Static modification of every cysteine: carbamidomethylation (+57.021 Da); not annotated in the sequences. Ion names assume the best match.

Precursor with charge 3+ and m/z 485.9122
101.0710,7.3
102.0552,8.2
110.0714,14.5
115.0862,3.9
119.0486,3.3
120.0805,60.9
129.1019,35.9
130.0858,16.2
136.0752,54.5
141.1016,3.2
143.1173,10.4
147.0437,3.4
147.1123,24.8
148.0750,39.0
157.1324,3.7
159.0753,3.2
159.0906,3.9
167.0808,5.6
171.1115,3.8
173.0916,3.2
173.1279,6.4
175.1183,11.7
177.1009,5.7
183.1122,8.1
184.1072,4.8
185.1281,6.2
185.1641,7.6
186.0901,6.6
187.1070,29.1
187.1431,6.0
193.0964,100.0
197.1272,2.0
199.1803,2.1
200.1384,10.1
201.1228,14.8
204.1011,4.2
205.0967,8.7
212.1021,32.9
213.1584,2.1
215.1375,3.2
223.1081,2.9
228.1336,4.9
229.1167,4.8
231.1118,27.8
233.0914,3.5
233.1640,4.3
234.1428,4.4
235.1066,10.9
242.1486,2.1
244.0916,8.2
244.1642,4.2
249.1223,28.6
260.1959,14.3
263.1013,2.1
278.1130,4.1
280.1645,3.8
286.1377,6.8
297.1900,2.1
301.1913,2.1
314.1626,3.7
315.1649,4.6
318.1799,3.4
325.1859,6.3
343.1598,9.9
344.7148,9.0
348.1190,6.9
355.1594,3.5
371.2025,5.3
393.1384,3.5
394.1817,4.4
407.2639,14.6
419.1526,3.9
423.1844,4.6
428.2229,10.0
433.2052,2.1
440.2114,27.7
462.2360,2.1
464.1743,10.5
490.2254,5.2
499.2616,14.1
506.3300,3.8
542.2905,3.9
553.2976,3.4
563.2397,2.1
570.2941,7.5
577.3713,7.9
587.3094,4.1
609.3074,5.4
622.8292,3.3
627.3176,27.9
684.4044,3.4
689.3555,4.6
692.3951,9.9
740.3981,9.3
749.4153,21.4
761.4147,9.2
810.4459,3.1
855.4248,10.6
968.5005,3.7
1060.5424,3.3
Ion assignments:
y1 +K: 147.1123
y2 +S: 234.1428
y3 +H: 371.2025
y4 +G: 428.2229
y5 +A: 499.2616
y6 +A: 570.2941
y7 +G: 627.3176
y7^2: 314.1626
y8 +I: 740.3981
y9 +D: 855.4248
y10 +I: 968.5005
y1-18: 129.1019
y1-17: 130.0858
y3-18^2: 177.1009
y7-18: 609.3074
a1: 102.0552
a2: 249.1223
int IGA: 242.1486
int DIG: 286.1377
int PNI: 325.1859
int NID: 343.1598
int PNID: 440.2114
int PNIDI: 553.2976
immonium H: 110.0714
immonium F: 120.0805
Best hit: EFPNIDIGAAGHSK
Probability: 99%
Could also be: none
Modifications: none | Chemical formula: C64H98N18O21 | Theoretical neutral mass: 1454.7154 Da | Cleavages seen: 10 of 13 | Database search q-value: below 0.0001 | Source protein: UDP-Glucose-Pyrophosphorylase/Phosphoglucomutase (UGP/PGM, B7GE51) | Protein positions: 637-650 | Species: Phaeodactylum tricornutum | Neutral mass: 1454.715 Da

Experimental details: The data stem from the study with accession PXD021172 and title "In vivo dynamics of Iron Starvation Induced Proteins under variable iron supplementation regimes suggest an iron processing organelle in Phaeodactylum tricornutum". The sample was obtained from Phaeodactylum tricornutum. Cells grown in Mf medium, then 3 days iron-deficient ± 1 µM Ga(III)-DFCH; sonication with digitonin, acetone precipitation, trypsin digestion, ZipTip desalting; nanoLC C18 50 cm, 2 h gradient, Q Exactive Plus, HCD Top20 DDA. Digestion: trypsin. Instrument | Q Exactive Plus.